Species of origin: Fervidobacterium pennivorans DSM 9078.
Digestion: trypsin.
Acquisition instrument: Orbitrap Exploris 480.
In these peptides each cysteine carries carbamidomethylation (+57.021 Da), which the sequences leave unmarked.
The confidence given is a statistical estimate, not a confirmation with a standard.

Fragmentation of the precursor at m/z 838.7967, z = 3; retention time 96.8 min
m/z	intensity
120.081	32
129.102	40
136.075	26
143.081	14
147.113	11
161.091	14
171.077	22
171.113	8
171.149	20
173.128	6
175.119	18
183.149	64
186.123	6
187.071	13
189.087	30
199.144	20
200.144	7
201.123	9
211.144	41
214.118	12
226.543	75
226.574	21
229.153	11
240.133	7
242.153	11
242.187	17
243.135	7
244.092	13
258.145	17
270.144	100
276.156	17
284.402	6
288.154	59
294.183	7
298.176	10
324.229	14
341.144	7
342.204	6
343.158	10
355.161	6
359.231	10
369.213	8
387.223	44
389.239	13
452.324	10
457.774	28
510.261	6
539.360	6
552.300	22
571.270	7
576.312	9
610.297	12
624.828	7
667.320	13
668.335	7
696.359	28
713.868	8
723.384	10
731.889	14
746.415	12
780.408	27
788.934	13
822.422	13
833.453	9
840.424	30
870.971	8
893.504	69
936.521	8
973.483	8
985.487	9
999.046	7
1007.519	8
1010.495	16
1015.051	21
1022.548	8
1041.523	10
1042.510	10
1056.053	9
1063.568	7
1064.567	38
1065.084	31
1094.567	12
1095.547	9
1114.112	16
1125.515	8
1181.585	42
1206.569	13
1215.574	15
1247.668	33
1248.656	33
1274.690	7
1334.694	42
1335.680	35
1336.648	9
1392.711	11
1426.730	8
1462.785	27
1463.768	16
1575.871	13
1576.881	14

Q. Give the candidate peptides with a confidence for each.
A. {"STVVVNEPILKSPQELLDYIEK": "99%"}

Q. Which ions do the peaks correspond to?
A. {"129.102": "y1-18", "136.075": "imm Y", "147.113": "y1", "161.091": "a2", "171.077": "b2-18", "189.087": "b2", "258.145": "y2-18", "270.144": "b3-18", "276.156": "y2", "288.154": "b3", "324.229": "internal-PIL", "341.144": "internal-NEP", "342.204": "internal-LLD", "343.158": "internal-VNE", "355.161": "internal-PQE", "359.231": "a4", "369.213": "b4-18", "387.223": "b4", "389.239": "y3", "452.324": "internal-PILK", "552.300": "y4", "667.320": "y5", "696.359": "internal-PQELLD", "723.384": "y12-17^2+", "731.889": "y12^2+", "780.408": "y6", "893.504": "y7", "1015.051": "y17^2+", "1022.548": "y8", "1056.053": "y18-17^2+", "1063.568": "b19^2+", "1064.567": "y18^2+", "1114.112": "y19^2+", "1247.668": "y10", "1334.694": "y11", "1462.785": "y12", "1575.871": "y13", "1576.881": "y13 isotope"}